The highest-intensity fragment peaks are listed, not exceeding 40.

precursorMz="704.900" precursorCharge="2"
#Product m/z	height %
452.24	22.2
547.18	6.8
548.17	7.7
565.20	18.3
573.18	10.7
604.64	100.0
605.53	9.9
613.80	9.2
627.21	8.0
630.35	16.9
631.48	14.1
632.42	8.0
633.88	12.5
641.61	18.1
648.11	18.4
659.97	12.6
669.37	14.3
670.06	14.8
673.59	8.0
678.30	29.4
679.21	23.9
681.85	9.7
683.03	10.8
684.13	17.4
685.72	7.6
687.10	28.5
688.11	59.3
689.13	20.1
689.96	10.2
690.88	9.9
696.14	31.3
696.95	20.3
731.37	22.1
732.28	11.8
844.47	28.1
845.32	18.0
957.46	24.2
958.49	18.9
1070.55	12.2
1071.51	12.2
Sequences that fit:
- NSHIILTGAGALNK (50%)
- NSHLILTGAGALNK (50%)
Neutral mass: 1407.785 Da
Annotation under the best match: 573.18: y6+ | 630.35: y7+ | 731.37: y8+ | 844.47: y9+ | 957.46: y10+ | 1070.55: y11+ | 604.64: y12++ | 452.24: b4+ | 565.20: b5+ | 678.30: b6+ | 547.18: b5-H2O+ | 548.17: b5-NH3+ | 696.14: prec-H2O++ | 732.28: y8+ isotope | 845.32: y9+ isotope | 958.49: y10+ isotope

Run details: Material from Mus musculus was analysed. About 500 million differentiated ES cells were formaldehyde cross-linked, lysed and sonicated. Xist RNA was captured by ChIRP with biotinylated probes. Bound proteins were separated by bis-tris SDS-PAGE and analysed by LC-MS/MS on an LTQ Orbitrap Velos, searched with Byonic. Sample details: strain: male embryonic stem cells, Xist-TetOP; material: differentiating embryonic stem cells; treatment: doxycycline (Xist induction); dose: 1.5 µg/ml; time: day 3 of differentiation; medium: LIF withdrawal differentiation medium (DMEM, 10% FBS); extract: Xist ChIRP pull-down, SDS-PAGE separated. Protein digestion was performed with trypsin. Spectra from LTQ Orbitrap Velos. Fragment tolerance: 0.5 m/z.